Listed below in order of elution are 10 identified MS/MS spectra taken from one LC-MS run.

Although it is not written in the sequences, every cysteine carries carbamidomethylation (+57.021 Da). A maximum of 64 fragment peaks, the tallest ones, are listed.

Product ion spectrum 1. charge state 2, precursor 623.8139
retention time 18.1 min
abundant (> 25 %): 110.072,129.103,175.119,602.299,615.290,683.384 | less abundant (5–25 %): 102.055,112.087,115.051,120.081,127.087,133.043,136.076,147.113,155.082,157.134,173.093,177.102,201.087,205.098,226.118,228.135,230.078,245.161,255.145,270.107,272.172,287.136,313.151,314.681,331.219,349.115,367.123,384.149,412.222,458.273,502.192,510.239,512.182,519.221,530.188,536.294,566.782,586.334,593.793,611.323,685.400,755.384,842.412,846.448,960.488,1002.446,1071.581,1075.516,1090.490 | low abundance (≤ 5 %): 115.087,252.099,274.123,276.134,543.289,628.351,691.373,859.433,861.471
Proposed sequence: (+43.01)-KDNYPQSVPR, near certain
Modifications: carbamylation on the N-terminus
Backbone bonds with an ion: 8 of 9
Protein: Unconventional myosin-Ic (MYO1C, O00159)
Protein positions: 885-894
Fragment annotation:
m/z 112.09: immonium R-NH3
m/z 136.08: immonium Y
m/z 175.12: y1
m/z 255.15: y2-NH3
m/z 270.11: b2-NH3
m/z 272.17: y2
m/z 287.14: b2
m/z 313.15: internal-PQS
m/z 384.15: b3-NH3
m/z 412.22: internal-PQSV
m/z 458.27: y4
m/z 586.33: y5
m/z 683.38: y6
m/z 846.45: y7
m/z 960.49: y8
m/z 1075.52: y9

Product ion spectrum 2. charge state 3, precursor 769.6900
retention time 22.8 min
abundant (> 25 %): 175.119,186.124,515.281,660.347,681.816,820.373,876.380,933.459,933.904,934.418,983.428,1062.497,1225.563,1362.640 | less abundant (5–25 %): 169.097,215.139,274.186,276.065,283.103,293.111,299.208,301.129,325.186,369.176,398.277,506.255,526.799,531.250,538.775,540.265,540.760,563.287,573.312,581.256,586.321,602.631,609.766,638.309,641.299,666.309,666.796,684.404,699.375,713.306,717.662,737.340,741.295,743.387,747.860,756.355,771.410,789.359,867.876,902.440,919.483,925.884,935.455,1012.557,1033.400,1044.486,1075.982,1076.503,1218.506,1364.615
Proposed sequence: (+43.01)-IGKVDCTQHYELCSGNQVR, near certain
Modifications: carbamylation on the N-terminus
Backbone bonds with an ion: 13 of 18
Protein: Thioredoxin domain-containing protein 5 (TXNDC5, Q8NBS9)
Protein positions: 242-260
Fragment annotation:
m/z 175.12: y1
m/z 186.12: a2
m/z 274.19: y2
m/z 276.07: internal-DC
m/z 293.11: internal-YE
m/z 301.13: internal-HY
m/z 325.19: b3-NH3
m/z 573.31: y5
m/z 660.35: y6
m/z 681.82: y11++
m/z 717.66: y18+++
m/z 737.34: y12-NH3++
m/z 820.37: y7
m/z 867.88: b14++
m/z 876.38: y14++
m/z 933.46: y8
m/z 933.90: y15++
m/z 983.43: y16++
m/z 1044.49: y9-H2O
m/z 1062.50: y9
m/z 1075.98: y18++
m/z 1225.56: y10
m/z 1362.64: y11

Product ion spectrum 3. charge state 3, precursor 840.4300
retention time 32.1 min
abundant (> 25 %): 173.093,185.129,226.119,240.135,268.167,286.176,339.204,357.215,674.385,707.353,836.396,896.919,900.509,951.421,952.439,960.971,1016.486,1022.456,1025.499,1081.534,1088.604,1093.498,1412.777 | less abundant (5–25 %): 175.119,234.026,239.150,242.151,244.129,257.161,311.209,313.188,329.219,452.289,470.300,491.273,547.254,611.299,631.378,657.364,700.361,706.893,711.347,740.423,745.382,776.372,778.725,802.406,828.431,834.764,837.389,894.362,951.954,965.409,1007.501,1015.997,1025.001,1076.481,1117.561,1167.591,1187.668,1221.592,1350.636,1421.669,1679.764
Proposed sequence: LATALQKLEEAEKAADESERGMK via the M+1 peak, very likely
Modifications: none
Backbone bonds with an ion: 17 of 22
Fragment annotation:
m/z 173.09: internal-AT
m/z 185.13: b2
m/z 226.12: internal-ATA-H2O
m/z 242.15: internal-LQ
m/z 244.13: internal-ATA
m/z 257.16: internal-QK
m/z 268.17: b3-H2O
m/z 286.18: b3
m/z 313.19: internal-ALQ
m/z 329.22: a4
m/z 339.20: b4-H2O
m/z 357.22: b4
m/z 452.29: b5-H2O
m/z 470.30: b5
m/z 491.27: y4
m/z 547.25: y10++
m/z 611.30: y11++
m/z 707.35: y6
m/z 711.35: y13++
m/z 778.73: y21+++
m/z 802.41: y22+++
m/z 836.40: y7
m/z 896.92: y16++
m/z 951.42: y8
m/z 960.97: y17++
m/z 1016.00: y18-H2O++
m/z 1016.49: y18-NH3++
m/z 1022.46: y9
m/z 1025.00: y18++
m/z 1025.50: y18++ isotope
m/z 1076.48: y10-NH3
m/z 1081.53: y19++
m/z 1093.50: y10
m/z 1167.59: y21++
m/z 1221.59: y11
m/z 1350.64: y12
m/z 1421.67: y13
m/z 1679.76: y15

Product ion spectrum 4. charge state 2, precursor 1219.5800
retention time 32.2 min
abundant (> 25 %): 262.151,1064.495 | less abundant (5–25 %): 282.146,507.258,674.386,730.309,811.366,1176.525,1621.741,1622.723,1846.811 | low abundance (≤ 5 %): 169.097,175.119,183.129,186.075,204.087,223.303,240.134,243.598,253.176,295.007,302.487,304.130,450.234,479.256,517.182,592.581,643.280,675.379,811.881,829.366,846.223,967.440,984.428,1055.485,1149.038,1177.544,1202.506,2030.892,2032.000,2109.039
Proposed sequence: (+43.01)-VPAPPSPQPATYTCVVSHEDSR, near certain
Modifications: carbamylation on the N-terminus
Backbone bonds with an ion: 11 of 21
Fragment annotation:
m/z 169.10: internal-PA
m/z 175.12: y1
m/z 240.13: b2
m/z 262.15: y2
m/z 282.15: internal-PPS
m/z 450.23: internal-PAPPS
m/z 507.26: internal-PPSPQ
m/z 643.28: y5
m/z 730.31: y6
m/z 811.37: y14++
m/z 829.37: y7
m/z 967.44: y17++
m/z 1055.49: y19-H2O++
m/z 1064.50: y19++
m/z 1621.74: y14
m/z 1846.81: y16
m/z 2030.89: y18

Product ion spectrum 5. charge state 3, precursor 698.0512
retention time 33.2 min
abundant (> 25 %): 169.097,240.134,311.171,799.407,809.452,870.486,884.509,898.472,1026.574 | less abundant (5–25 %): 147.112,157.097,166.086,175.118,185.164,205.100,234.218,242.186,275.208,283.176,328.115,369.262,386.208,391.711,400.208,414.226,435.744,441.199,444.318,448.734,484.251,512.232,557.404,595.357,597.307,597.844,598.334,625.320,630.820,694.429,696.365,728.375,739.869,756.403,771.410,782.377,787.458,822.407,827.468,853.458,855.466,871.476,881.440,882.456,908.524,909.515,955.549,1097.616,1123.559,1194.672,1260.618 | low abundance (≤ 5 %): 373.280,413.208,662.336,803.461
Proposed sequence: (+43.01)-KREEAAAVPAAAPDDLALLK, near certain
Modifications: carbamylation on the N-terminus
Backbone bonds with an ion: 12 of 19
Protein: Protein LYRIC (MTDH, Q86UE4)
Protein positions: 88-107
Fragment annotation:
m/z 147.11: y1
m/z 169.10: internal-PA
m/z 240.13: internal-PAA
m/z 242.19: y2-H2O
m/z 311.17: internal-PAAA
m/z 328.12: internal-PDD
m/z 373.28: y3
m/z 400.21: b7++
m/z 441.20: internal-PDDL
m/z 444.32: y4
m/z 512.23: internal-PDDLA
m/z 557.40: y5
m/z 597.84: y12++
m/z 625.32: internal-PDDLAL
m/z 728.38: b6
m/z 771.41: a7
m/z 782.38: b7-NH3
m/z 787.46: y7
m/z 799.41: b7
m/z 809.45: y17-H2O++
m/z 881.44: b8-NH3
m/z 884.51: y8
m/z 898.47: b8
m/z 955.55: y9
m/z 1026.57: y10
m/z 1097.62: y11
m/z 1194.67: y12

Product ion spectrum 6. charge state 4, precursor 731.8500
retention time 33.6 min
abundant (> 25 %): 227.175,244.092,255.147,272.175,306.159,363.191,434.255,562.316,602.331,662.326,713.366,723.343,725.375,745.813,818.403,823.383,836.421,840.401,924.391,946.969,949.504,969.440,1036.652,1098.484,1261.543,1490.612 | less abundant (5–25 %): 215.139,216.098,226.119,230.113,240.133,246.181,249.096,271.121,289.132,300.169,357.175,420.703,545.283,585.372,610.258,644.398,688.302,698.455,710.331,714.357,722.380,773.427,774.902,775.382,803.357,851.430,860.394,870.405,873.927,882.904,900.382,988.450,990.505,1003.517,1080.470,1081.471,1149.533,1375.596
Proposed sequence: LLTQHENIKN(+0.98)EIDNYEEDYQKMR, near certain
Modifications: deamidation on N10
Backbone bonds with an ion: 15 of 22
Protein: Spectrin beta chain, non-erythrocytic 1 (SPTBN1, Q01082)
Protein positions: 1100-1122
Fragment annotation:
m/z 215.14: internal-LT
m/z 216.10: internal-EN-CO
m/z 227.18: b2
m/z 230.11: internal-TQ
m/z 244.09: internal-EN
m/z 289.13: y2-NH3
m/z 306.16: y2
m/z 357.18: internal-ENI
m/z 363.19: y5++
m/z 420.70: y6++
m/z 434.26: y3
m/z 545.28: y4-NH3
m/z 562.32: y4
m/z 688.30: y10++
m/z 722.38: b6
m/z 725.38: y5
m/z 745.81: y11++
m/z 775.38: b13++
m/z 818.40: b7-H2O
m/z 823.38: y6-NH3
m/z 836.42: b7
m/z 840.40: y6
m/z 924.39: y14++
m/z 949.50: b8
m/z 969.44: y7
m/z 988.45: y15++
m/z 1080.47: y8-H2O
m/z 1081.47: y8-NH3
m/z 1098.48: y8
m/z 1261.54: y9
m/z 1375.60: y10
m/z 1490.61: y11

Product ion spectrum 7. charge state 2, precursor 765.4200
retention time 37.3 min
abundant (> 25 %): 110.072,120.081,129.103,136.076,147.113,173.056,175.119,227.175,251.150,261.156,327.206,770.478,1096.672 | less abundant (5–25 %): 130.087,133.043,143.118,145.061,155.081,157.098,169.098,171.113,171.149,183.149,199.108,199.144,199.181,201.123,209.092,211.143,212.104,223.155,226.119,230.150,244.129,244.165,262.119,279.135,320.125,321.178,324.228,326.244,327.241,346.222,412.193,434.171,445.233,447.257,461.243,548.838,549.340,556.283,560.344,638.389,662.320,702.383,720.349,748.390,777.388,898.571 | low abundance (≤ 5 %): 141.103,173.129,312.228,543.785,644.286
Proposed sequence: (+43.01)-EFNPTKPLLSVNK, near certain
Modifications: carbamylation on the N-terminus
Backbone bonds with an ion: 9 of 12
Protein: Ataxin-2-like protein (ATXN2L, Q8WWM7)
Protein positions: 665-677
Fragment annotation:
m/z 120.08: immonium F
m/z 129.10: y1-H2O
m/z 130.09: y1-NH3
m/z 145.06: a1
m/z 147.11: y1
m/z 173.06: b1
m/z 244.13: y2-NH3
m/z 261.16: y2
m/z 320.13: b2
m/z 324.23: internal-PLL
m/z 327.21: internal-PTK
m/z 434.17: b3
m/z 447.26: y4
m/z 548.84: y10++
m/z 560.34: y5
m/z 770.48: y7
m/z 898.57: y8
m/z 1096.67: y10

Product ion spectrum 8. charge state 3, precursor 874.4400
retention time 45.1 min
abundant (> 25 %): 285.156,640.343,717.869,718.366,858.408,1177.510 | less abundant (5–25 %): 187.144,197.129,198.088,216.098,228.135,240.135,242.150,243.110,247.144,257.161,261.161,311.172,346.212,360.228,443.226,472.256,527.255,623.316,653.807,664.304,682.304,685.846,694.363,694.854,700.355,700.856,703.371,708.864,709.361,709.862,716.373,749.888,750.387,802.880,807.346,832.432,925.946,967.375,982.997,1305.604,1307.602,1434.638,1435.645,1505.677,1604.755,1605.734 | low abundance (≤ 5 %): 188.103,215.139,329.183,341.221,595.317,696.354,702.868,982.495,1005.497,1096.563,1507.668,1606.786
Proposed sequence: LTNTN(+0.98)LLFVVAEKPLCSQCEAGR, near certain
Modifications: deamidation on N5
Backbone bonds with an ion: 11 of 22
Protein: Voltage-dependent calcium channel subunit alpha-2/delta-2 (CACNA2D2, Q9NY47)
Protein positions: 1047-1069
Fragment annotation:
m/z 187.14: a2
m/z 197.13: b2-H2O
m/z 215.14: b2
m/z 311.17: b3-H2O
m/z 329.18: b3
m/z 346.21: internal-FVV
m/z 360.23: internal-LFV
m/z 802.88: y14++
m/z 807.35: y7
m/z 925.95: y16++
m/z 967.38: y8
m/z 982.50: y17++
m/z 1177.51: y10
m/z 1305.60: y11
m/z 1434.64: y12
m/z 1505.68: y13
m/z 1604.76: y14

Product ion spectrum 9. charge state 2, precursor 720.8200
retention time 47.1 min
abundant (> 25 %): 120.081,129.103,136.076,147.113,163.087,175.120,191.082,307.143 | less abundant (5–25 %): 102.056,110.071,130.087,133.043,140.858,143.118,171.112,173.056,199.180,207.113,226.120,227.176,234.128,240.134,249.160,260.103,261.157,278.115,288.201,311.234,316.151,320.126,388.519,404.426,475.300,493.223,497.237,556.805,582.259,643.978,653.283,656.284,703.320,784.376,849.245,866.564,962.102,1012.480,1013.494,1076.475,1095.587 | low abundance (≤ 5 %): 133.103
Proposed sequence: (+43.01)-FSSYEKYWCK, near certain
Modifications: carbamylation on the N-terminus
Backbone bonds with an ion: 8 of 9
Protein: Polymeric immunoglobulin receptor (PIGR, P01833)
Protein positions: 488-497
Fragment annotation:
m/z 102.06: immonium E
m/z 120.08: immonium F
m/z 129.10: y1-H2O
m/z 130.09: y1-NH3
m/z 133.04: immonium C(cam)
m/z 136.08: immonium Y
m/z 147.11: y1
m/z 163.09: a1
m/z 191.08: b1
m/z 260.10: b2-H2O
m/z 278.12: b2
m/z 307.14: y2
m/z 493.22: y3
m/z 582.26: y8++
m/z 656.28: y4
m/z 784.38: y5
m/z 1076.48: y7

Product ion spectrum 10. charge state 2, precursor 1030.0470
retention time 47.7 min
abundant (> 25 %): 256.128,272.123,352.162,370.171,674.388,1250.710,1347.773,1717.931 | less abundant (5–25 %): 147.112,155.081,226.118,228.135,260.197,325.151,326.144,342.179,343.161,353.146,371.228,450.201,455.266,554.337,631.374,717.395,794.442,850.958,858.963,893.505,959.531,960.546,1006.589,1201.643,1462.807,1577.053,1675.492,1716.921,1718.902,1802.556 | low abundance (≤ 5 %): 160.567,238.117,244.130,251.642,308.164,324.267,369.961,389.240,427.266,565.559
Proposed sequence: (+43.01)-DLAPGTNPPFLVYNKELK, near certain
Modifications: carbamylation on the N-terminus
Backbone bonds with an ion: 11 of 17
Protein: Chloride intracellular channel protein 2 (CLIC2, O15247)
Protein positions: 63-80
Fragment annotation:
m/z 147.11: y1
m/z 155.08: internal-PG
m/z 226.12: internal-APG
m/z 238.12: internal-PGT-H2O
m/z 244.13: a2
m/z 256.13: internal-PGT
m/z 260.20: y2
m/z 272.12: b2
m/z 325.15: b3-H2O
m/z 342.18: internal-PPF
m/z 343.16: b3
m/z 370.17: internal-PGTN
m/z 371.23: y3-H2O
m/z 389.24: y3
m/z 455.27: internal-PPFL
m/z 631.37: y5
m/z 674.39: y11++
m/z 717.40: internal-PPFLVY
m/z 794.44: y6
m/z 858.96: y15++
m/z 893.51: y7
m/z 1006.59: y8
m/z 1250.71: y10
m/z 1347.77: y11
m/z 1716.92: y15

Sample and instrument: Taxon: Homo sapiens. Sample conditions: material: lung tissue; clinical group: adjacent non-tumor lung; method: label-free LC-MS/MS, Q Exactive, basic reversed-phase fractionation; fraction: bRPLC fraction 01. Proteins were proteolysed with trypsin. Fragment ions were generated by HCD.